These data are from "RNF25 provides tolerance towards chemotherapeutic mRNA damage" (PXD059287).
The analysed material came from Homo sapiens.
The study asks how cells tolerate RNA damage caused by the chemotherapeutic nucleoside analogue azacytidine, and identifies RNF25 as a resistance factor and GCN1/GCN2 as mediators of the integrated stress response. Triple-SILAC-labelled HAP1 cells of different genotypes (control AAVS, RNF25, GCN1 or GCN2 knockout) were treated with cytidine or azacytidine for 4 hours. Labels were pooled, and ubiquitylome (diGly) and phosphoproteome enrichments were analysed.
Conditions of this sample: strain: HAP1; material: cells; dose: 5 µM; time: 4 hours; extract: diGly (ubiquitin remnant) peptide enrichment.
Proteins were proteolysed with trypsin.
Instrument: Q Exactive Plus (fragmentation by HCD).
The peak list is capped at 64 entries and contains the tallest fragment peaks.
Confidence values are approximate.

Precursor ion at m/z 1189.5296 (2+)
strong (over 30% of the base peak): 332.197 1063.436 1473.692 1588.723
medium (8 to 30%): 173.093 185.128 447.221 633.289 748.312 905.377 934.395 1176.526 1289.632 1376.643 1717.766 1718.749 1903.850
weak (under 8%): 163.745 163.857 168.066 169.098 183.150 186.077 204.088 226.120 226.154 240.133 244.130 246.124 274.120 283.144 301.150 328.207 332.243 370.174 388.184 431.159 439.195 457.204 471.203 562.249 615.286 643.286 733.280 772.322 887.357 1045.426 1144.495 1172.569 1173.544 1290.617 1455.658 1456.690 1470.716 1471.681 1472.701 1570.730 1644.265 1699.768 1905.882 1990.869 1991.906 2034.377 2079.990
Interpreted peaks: 185.128 = y1 +R[Label:13C(6)15N(4)] | 332.197 = y2 +F | 447.221 = y3 +D | 562.249 = y4 +D | 633.289 = y5 +A | 748.312 = y6 +D | 934.395 = y7 +W | 1063.436 = y8 +E | 1176.526 = y9 +L | 1376.643 = y11 +SL | 1473.692 = y12 +P | 1588.723 = y13 +D | 1717.766 = y14 +E | 1903.850 = y15 +W | 1990.869 = y16 +S | 173.093 = b2 +TA | 244.130 = b3 +A | 301.150 = b4 +G | 388.184 = b5 +S | 905.377 = b9 | 615.286 = y5-H2O | 1045.426 = y8-H2O | 1570.730 = y13-H2O | 1699.768 = y14-H2O | 226.120 = b3-H2O | 283.144 = b4-H2O | 370.174 = b5-H2O | 457.204 = b6-H2O | 643.286 = b7-H2O | 772.322 = b8-H2O | 887.357 = b9-H2O | 246.124 = internal SW-CO | 274.120 = internal SW | 431.159 = internal WED
Best hit: TAAGSSWEDPSLLEWDADDFR[Label:13C(6)15N(4)] [0.99]
Mods: a heavy SILAC label on R21 | Calculated mass: 2377.0374 Da | Precursor error: +3.0 ppm | Share of listed intensity explained: 76% | Bonds covered: 18 of 20 | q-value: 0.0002 | From protein: RNA-binding protein 42 (RBM42, Q9BTD8) | Taxon: Homo sapiens | Observed mass: 2377.045 Da